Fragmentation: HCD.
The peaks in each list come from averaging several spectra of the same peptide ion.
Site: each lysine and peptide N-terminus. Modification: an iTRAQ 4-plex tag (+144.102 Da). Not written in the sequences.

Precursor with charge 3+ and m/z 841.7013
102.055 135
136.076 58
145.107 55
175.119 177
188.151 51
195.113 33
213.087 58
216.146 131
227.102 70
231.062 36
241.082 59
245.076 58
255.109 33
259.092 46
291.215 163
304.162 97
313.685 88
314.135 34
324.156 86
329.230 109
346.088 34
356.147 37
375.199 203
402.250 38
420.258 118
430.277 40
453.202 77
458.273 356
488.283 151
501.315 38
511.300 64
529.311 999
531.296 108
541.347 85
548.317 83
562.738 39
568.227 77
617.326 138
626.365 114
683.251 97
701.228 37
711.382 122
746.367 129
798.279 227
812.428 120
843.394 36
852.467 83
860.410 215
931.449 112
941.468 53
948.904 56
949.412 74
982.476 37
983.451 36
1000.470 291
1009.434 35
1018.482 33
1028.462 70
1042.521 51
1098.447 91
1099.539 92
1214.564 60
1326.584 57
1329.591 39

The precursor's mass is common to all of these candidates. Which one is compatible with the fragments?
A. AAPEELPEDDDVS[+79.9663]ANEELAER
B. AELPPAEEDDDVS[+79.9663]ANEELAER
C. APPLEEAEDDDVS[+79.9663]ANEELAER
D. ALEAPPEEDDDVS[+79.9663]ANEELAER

ALEAPPEEDDDVS[+79.9663]ANEELAER, labeled D. Matched b and y ions per candidate: 12 for A, 13 for B, 12 for C and 16 for D.

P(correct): 99%
Annotated peaks: 175.12: y1, 304.16: y2, 375.20: y3, 488.28: y4, 617.33: y5, 746.37: y6, 860.41: y7, 931.45: y8, 1098.45: y9, 216.15: b1, 329.23: b2, 458.27: b3, 529.31: b4, 626.37: b5, 852.47: b7, 1326.58: b11, 1000.47: y9-H3PO4, 1099.54: y10-H3PO4, 1214.56: y11-H3PO4, 1329.59: y12-H3PO4, 948.90: y17-H3PO4++, 511.30: b4-H2O, 188.15: a1, 430.28: a3, 501.32: a4, 195.11: internal PP, 227.10: internal PE, 231.06: internal DD, 241.08: internal EE-H2O, 245.08: internal ED, 259.09: internal EE, 324.16: internal PPE, 346.09: internal DDD, 356.15: internal PEE, 453.20: internal PPEE, 568.23: internal PPEED, 683.25: internal PPEEDD, 701.23: internal PEEDDD, 102.06: immonium E, 145.11: whole tag, 949.41: y17-H3PO4++ M+1